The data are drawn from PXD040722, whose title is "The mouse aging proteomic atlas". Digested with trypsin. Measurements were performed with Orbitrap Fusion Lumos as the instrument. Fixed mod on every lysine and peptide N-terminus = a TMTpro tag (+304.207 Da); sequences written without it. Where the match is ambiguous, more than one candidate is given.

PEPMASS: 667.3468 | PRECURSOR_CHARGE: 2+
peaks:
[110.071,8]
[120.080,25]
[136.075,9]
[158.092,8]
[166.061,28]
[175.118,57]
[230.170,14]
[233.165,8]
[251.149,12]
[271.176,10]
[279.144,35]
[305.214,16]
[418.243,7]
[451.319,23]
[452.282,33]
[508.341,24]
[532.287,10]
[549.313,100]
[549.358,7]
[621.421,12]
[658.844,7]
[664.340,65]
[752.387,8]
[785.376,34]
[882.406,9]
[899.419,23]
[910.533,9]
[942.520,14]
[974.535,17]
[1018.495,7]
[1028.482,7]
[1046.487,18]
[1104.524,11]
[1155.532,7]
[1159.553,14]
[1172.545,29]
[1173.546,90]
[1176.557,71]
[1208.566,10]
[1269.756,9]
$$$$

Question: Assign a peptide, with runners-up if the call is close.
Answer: FW[Dioxidation]DNFLR (90%)

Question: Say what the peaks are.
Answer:
imm(F)	120.080
y1-NH3	158.092
y1	175.118
y2-NH3	271.176
whole tag	305.214
y3-NH3	418.243
b1	452.282
y4-NH3	532.287
y4	549.313
y5	664.340
b3	785.376
y6	882.406
b4	899.419
a5	1018.495
b5-H2O	1028.482
b5	1046.487

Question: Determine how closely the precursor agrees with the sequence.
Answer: Computed m/z 667.3466, giving +0.2 ppm error.

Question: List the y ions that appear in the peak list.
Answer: y1, y4, y5 and y6.

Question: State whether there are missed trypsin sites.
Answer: Missed sites: 0.

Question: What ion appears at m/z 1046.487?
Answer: What appears at m/z 1046.487 is b5, namely the first 5 residues (FWDNF), charge 1+.